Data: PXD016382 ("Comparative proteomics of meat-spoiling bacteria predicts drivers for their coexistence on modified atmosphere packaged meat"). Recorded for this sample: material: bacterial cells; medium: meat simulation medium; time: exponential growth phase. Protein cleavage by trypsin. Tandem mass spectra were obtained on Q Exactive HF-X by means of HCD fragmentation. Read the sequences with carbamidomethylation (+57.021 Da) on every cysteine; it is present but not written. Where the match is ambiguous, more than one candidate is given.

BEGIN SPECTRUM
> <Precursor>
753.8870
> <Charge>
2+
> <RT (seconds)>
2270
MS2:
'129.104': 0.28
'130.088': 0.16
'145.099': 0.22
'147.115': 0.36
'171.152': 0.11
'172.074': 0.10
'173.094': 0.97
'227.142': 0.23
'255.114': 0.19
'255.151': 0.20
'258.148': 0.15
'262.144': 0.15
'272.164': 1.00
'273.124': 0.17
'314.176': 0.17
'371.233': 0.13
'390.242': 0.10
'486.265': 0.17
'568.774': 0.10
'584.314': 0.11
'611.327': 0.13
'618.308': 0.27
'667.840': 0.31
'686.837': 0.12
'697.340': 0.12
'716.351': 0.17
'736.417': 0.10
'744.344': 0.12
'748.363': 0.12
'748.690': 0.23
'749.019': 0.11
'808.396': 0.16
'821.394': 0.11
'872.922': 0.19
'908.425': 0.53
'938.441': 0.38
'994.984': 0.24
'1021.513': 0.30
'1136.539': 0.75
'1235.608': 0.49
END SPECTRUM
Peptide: TAVVDISNDAMKDK (confidence 0.99)
Modified residues: none
Error: +13.2 ppm
Explained intensity: 66%
Bond coverage: 9 of 13
Precursor neutral mass: 1505.759 Da
Order not fixed by the main ion series: T1-A2, N8-M11
Peak labels:
129.104  y1-18
130.088  y1-17
145.099  a2
147.115  y1
173.094  b2
262.144  y2
272.164  b3
314.176  internal-VVD
371.233  b4
390.242  y3
486.265  b5
568.774  y10^2+
618.308  y11^2+
667.840  y12^2+
821.394  y7
908.425  y8
1021.513  y9
1136.539  y10
1235.608  y11